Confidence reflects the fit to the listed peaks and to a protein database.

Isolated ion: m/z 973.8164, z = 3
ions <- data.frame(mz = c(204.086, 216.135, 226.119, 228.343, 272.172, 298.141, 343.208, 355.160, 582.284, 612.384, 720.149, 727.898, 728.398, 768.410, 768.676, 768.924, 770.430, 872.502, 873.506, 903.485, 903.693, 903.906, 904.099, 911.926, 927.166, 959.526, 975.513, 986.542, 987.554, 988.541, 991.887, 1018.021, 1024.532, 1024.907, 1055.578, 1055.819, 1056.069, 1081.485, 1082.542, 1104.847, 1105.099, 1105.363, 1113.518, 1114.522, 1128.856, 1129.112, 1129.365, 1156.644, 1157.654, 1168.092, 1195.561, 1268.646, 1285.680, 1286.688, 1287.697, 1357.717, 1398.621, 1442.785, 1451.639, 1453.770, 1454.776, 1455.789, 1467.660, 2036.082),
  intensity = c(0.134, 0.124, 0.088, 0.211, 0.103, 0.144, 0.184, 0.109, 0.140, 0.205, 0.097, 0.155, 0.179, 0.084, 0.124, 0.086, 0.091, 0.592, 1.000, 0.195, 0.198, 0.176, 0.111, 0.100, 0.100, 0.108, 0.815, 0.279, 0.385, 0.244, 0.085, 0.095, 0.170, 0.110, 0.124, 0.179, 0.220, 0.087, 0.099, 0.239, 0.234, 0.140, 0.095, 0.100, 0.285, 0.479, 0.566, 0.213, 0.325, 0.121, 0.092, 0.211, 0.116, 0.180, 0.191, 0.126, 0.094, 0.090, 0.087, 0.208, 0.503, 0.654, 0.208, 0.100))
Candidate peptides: {"AGGSNGGSGNKPQGPEAPAEGLNPYGLVAPR": "strong"}
Formula: C124H195N39O43
Mass error: +0.1 ppm
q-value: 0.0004
From protein: Fermitin family homolog 3 (Fermt3, Q8K1B8)
Protein positions: 478-508
Organism: Mus musculus
Neutral mass: 2918.427 Da
Order not shown by the fragments: A1-A17, P18-A19, G21-L22, P24-Y25, G26-V28, P30-R31
Peak labels:
mz,ion
272.17,y2+
343.21,y3+
612.38,y6+
872.50,y8+
986.54,y9+
1156.64,y11+
1285.68,y12+
1453.77,y14+
1268.65,y12-NH3+
1286.69,y12+ iso1
1287.70,y12+ iso2

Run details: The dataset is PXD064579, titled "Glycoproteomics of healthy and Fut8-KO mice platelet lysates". The sample originates from Mus musculus. Platelet lysate proteins reduced, alkylated, trypsin digested, desalted on R3-C18 SPE, glycopeptides enriched by ZIC-HILIC-C8 SPE; nanoLC C18 75 min gradient, Orbitrap Exploris 480 positive mode DDA top10 HCD. Sample details: material: platelet lysate; extract: HILIC glycopeptide enrichment of tryptic peptides. Enzyme: trypsin. Instrument: Orbitrap Exploris 480, HCD.